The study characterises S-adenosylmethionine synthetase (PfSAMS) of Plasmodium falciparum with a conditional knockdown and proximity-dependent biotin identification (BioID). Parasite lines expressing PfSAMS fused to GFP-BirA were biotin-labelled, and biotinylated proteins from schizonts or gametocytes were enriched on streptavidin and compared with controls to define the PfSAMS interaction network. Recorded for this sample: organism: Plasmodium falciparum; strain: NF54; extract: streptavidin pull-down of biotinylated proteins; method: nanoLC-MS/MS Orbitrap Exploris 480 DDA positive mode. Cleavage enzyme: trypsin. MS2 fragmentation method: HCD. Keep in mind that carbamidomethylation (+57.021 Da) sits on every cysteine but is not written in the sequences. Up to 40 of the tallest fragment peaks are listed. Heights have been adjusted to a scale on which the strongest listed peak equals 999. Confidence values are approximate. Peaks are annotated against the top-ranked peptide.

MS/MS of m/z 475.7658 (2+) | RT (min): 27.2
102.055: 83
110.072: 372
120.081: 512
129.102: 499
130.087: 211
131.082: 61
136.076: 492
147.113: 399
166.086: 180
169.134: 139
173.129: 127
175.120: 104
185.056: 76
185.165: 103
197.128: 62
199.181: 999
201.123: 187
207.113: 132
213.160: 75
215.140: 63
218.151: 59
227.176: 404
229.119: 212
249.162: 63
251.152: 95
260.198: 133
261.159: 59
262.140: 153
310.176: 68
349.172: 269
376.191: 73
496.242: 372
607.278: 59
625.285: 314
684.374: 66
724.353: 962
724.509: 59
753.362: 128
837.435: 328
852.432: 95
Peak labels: y1 +K at 147.113; y2 +D at 262.140; y3 +S at 349.172; y4 +F at 496.242; y5 +E at 625.285; y6 +V at 724.353; y7 +L at 837.435; b2 +IL at 227.176; y1-H2O at 129.102; y1-NH3 at 130.087; y5-H2O at 607.278; a2 at 199.181; LV-CO internal at 185.165; VE-CO internal at 201.123; LV internal at 213.160; VE internal at 229.119; imm(E) at 102.055; imm(F) at 120.081
Best match: ILVEFSDK
How sure: 99%
Competing matches: none close
PTMs: none; Monoisotopic mass: 949.5120 Da; Matched intensity: 69%; Measured neutral mass: 949.517 Da; Residues whose order the peaks leave open: none